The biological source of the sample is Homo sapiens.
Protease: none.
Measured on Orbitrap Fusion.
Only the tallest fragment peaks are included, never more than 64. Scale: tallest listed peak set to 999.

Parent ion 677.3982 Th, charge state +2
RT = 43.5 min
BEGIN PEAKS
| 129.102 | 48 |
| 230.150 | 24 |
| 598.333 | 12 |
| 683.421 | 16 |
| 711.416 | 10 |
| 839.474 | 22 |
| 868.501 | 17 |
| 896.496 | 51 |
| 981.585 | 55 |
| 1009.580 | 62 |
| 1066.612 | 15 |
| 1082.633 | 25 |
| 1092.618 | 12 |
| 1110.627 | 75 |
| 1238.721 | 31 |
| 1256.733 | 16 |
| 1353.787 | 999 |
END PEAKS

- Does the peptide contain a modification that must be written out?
  Modifications to report: none.

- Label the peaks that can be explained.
  b5 at 598.33, b6 +I at 711.42, b7 +Q at 839.47, b8 +G at 896.50, b9 +I at 1009.58, b10 +T at 1110.63, b11 +K at 1238.72, b10-18 at 1092.62, a6 at 683.42, a8 at 868.50, a9 at 981.59, a10 at 1082.63, prec at 1353.79

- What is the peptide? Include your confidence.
  VLRDNIQGITKP
Certainty: high

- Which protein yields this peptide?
  Histone H4 (H4C1, P62805), residues 22 to 33.

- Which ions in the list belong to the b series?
  b5, b6, b7, b8, b9, b10 and b11.

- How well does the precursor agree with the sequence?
  By calculation the m/z is 677.3961, which means an error of +3.1 ppm.

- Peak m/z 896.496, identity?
  Peak at m/z 896.496, assigned b8: the first 8 residues (VLRDNIQG), charge 1+.